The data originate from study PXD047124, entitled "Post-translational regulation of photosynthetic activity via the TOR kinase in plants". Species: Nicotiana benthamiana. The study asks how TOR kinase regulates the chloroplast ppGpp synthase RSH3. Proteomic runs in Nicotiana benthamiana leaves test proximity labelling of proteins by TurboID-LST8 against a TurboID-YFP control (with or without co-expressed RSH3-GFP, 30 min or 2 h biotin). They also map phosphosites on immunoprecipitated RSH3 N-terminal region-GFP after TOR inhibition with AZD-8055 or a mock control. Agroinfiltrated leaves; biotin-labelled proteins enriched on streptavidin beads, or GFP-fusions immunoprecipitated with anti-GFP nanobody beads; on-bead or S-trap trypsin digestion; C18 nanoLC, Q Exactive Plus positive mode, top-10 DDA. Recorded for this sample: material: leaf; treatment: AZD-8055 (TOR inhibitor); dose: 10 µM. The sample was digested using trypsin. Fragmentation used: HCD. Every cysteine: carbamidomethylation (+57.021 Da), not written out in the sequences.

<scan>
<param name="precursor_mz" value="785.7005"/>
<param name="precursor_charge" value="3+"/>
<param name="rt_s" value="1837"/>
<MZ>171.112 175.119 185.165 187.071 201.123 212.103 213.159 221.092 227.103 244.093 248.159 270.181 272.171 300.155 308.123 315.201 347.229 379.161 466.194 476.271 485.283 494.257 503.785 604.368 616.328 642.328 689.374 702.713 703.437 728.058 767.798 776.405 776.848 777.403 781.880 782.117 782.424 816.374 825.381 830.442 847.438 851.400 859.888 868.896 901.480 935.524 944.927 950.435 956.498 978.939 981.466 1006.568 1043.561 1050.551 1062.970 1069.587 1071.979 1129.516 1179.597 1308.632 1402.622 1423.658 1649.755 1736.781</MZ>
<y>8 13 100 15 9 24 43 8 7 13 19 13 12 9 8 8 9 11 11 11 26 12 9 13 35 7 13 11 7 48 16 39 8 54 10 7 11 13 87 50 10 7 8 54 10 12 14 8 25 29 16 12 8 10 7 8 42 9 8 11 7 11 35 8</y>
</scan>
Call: unassigned
Observed mass: 2354.080 Da